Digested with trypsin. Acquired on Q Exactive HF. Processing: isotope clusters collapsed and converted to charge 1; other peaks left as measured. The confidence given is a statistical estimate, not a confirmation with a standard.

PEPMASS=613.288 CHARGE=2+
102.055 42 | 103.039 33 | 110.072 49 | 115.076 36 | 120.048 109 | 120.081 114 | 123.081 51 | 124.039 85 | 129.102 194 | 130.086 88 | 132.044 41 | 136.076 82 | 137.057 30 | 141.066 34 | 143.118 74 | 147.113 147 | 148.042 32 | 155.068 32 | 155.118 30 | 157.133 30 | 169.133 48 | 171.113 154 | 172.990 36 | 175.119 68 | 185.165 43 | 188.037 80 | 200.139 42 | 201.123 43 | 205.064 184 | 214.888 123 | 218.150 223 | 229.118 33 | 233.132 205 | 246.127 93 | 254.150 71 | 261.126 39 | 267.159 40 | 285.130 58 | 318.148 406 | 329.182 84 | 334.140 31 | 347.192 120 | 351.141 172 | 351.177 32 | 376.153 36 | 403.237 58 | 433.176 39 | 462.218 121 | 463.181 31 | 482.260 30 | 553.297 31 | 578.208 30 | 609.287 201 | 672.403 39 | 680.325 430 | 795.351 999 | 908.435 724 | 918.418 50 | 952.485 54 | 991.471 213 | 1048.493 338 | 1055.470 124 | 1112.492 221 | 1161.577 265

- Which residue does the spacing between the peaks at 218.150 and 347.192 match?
  They sit 129.042 apart, and that matches glutamate (E) (residue mass 129.043).

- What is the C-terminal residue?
  It is lysine (K).

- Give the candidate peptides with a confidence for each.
  1) LGM(ox)IDAFDEAK: highly likely, 90%

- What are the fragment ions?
  147.11: y1
218.15: y2
347.19: y3
462.22: y4
609.29: y5
680.33: y6
795.35: y7
908.44: y8
1055.47: y9
1112.49: y10
171.11: b2
318.15: b3
129.10: y1-H2O
130.09: y1-NH3
200.14: y2-H2O
201.12: y2-NH3
329.18: y3-H2O
991.47: y9-CH4SO
1048.49: y10-CH4SO
254.15: b3-CH4SO
482.26: b5-CH4SO
553.30: b6-CH4SO
143.12: a2
205.06: int(GM(ox))
229.12: int(ID)
233.13: int(M(ox)I-CO)
261.13: int(M(ox)I)
334.14: int(DAF)
376.15: int(M(ox)ID)
433.18: int(GM(ox)ID)
463.18: int(AFDE)
102.06: imm(E)
120.08: imm(F)

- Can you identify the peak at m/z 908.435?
  The ion y8 accounts for m/z 908.435: the last 8 residues (IDAFDEAK), charge 1+.

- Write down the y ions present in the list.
  y1, y2, y3, y4, y5, y6, y7, y8, y9 and y10.

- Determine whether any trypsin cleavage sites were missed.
  Zero missed sites.